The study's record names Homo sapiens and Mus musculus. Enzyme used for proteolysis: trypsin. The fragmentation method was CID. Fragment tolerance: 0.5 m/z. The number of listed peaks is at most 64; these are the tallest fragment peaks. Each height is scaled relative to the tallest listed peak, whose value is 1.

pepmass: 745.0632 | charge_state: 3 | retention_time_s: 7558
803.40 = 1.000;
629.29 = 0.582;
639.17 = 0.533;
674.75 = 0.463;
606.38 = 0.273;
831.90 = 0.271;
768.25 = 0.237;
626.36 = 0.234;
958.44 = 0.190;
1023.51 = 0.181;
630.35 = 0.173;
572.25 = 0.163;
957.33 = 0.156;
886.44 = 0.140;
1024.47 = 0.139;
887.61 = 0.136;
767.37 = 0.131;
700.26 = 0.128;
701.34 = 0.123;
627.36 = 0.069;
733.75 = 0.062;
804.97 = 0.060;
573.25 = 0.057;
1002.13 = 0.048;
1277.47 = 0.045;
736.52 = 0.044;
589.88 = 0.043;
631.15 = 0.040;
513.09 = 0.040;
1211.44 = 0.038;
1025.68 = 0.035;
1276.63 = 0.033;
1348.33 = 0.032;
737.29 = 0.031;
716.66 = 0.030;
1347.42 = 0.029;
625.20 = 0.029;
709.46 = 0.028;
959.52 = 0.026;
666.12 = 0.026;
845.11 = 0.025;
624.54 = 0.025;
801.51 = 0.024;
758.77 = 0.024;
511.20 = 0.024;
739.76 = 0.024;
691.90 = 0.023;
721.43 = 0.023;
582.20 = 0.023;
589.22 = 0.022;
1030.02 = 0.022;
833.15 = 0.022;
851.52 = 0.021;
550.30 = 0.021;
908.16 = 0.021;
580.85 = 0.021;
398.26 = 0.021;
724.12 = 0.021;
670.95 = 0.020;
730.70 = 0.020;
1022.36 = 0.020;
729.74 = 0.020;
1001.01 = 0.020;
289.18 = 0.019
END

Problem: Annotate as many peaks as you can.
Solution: y3 +GGR 289.18; y5 +PW 572.25; y6 +G 629.29; y7 +A 700.26; y8 +W 886.44; y9 +A 957.33; y14^2 691.90; b4 626.36; b6 +PQ 851.52; b8 +GD 1023.51; b10^2 +PG 589.22; b11 +V 1276.63; b11^2 639.17; b12^2 +A 674.75; b13^2 +W 767.37; b14^2 +A 803.40; b15^2 +G 831.90; b19^2 1030.02; y5 13C 573.25; b4 13C 627.36; y6 13C 630.35; b8 13C 1024.47

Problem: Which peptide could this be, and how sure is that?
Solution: [+229.1629]-PSVLPQGDPGVAWAGPWGGR
Reliability: near certain
Other candidates: none

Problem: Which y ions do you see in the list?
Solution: y3, y5, y6, y7, y8, y9 and y14.

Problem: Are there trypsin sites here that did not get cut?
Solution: None were missed.